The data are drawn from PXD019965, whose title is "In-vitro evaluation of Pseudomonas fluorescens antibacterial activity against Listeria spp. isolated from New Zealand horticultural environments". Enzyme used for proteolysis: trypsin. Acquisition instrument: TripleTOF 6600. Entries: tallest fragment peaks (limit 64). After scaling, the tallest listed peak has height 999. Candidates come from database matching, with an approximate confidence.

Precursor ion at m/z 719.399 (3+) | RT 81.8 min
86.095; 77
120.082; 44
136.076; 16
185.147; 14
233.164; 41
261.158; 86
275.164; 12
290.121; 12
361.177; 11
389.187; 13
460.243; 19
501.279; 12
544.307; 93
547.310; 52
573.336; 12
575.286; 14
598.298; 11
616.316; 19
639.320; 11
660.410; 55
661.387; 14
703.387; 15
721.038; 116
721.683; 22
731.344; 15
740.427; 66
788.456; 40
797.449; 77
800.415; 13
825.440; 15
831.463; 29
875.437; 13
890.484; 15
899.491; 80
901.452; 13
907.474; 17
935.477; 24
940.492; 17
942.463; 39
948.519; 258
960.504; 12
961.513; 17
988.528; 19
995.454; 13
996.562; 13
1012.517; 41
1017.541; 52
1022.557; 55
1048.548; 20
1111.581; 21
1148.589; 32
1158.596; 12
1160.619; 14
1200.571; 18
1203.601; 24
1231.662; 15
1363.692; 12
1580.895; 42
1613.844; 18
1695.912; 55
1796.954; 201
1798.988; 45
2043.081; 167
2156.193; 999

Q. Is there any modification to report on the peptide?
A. The answer is no.

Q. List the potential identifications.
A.
#1 IFVTDTVLRDAHQSLLATR	99%

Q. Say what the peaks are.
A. y17^2 (948.519), y16 (1796.954), y18 (2043.081), b2 (261.158), L/I immonium (86.095), y13^2 (740.427), y6 (660.410), y15 (1695.912), F immonium (120.082), y14 (1580.895), a2 (233.164), y7 (788.456), y10 (1111.581), y16-NH3^2 (890.484), b11 (1231.662), b10 (1160.619), y9 (996.562)

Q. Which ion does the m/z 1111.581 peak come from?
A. The peak at m/z 1111.581 comes from y10, that is, the last 10 residues (DAHQSLLATR), charge 1+.

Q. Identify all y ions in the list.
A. y6, y7, y9, y10, y13, y14, y15, y16, y17 and y18.